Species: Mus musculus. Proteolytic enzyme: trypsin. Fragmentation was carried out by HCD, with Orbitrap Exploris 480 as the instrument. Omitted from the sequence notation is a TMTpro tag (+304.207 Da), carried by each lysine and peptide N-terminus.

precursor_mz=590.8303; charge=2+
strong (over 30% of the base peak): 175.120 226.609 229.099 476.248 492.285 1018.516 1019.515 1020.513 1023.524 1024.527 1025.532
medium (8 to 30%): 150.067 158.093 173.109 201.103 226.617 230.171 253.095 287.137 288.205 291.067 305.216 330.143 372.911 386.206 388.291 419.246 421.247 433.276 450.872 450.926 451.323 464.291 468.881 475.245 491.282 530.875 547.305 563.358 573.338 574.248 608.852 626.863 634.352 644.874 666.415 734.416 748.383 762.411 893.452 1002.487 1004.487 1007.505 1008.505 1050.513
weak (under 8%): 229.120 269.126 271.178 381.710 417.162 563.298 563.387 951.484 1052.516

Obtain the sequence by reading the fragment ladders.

The precursor ion at m/z 590.8303 carries charge 2+, so its neutral mass is 1179.646 Da.

y series from the C-terminal end, starting value H2O + H+ (19.018):
y1 175.120: +156.102 = R
y2 288.205: +113.085 = L/I
y3 419.246: +131.041 = M
y4 547.305: +128.059 = Q
y6 748.383: +201.078 = possibly N + S (order not shown)
Between the last y ion and the whole peptide (MH+): 432.27 = Q with the terminal +304.21

The b ladder begins at 1.007 (a proton) and is read from the N-terminus:
b1 433.276: +432.269 = Q with the terminal +304.21
b3 634.352: +201.076 = possibly N + S (order not shown)
b4 762.411: +128.059 = Q
b5 893.452: +131.041 = M
Going from the last b ion to the whole peptide (MH+ minus water): 269.19 = possibly L/I + R (order not shown)

What the steps support is Q(201.076 Da)QMLR; they leave the rest open. L = Leu or Ile.

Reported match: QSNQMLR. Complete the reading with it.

201.076: SN, 201.075 by calculation
Peptide mass: 1179.635 Da (calculated).

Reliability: high
Matched peaks:
158.093 y1-NH3
175.120 y1
271.178 y2-NH3
288.205 y2
305.216 intact tag
419.246 y3
433.276 b1
547.305 y4
634.352 b3
734.416 a4
748.383 y6
762.411 b4
893.452 b5